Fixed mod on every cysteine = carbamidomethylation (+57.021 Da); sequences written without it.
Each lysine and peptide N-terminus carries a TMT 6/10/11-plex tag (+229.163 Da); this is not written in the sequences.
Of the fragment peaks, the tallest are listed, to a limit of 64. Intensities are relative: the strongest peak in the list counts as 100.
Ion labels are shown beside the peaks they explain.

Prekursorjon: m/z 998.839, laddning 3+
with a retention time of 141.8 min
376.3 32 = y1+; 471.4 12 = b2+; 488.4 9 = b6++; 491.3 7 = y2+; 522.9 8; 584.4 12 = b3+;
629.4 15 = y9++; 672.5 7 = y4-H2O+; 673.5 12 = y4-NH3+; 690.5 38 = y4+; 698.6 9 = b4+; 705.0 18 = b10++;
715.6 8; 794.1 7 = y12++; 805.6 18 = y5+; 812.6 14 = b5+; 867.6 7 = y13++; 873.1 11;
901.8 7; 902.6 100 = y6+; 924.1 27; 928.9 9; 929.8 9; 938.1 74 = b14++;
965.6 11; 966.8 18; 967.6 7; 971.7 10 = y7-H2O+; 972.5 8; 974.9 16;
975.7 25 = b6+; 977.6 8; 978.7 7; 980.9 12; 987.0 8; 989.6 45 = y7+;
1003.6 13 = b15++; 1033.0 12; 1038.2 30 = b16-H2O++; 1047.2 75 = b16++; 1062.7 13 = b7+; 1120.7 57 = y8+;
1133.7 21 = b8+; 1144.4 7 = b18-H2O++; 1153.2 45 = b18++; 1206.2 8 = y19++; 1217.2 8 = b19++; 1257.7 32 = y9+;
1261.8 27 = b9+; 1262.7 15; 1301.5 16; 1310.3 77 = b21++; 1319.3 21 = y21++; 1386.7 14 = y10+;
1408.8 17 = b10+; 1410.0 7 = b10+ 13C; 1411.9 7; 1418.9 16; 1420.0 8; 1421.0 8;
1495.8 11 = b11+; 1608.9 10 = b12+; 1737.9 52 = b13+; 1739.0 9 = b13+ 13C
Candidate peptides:
1. QILNNYSAQFSLEHMSPDQADK [near certain]
Elemental formula: C125[13C]8H206N32[15N]2O42S
Monoisotopic mass: 2993.4959 Da
Matched intensity: 80%
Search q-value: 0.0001
Protein: Nesprin-2 (SYNE2, Q8WXH0)
Position in protein: 4010-4031

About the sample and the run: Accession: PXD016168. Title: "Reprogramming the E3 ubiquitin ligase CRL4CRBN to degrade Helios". The sample material stems from Homo sapiens. Recorded for this sample: run type: fraction series; strain: Jurkat; material: cells; health: T-cell acute lymphoblastic leukemia cell line; time: 4 hours; tmt channels: vehicle (DMSO) x3, ALV1 1 µM, ALV2 1 µM; fraction: 17. Proteolysis: trypsin. The instrument in this experiment was Orbitrap Fusion Lumos; ions were fragmented by CID. Expect fragment mass errors of up to 0.5 m/z.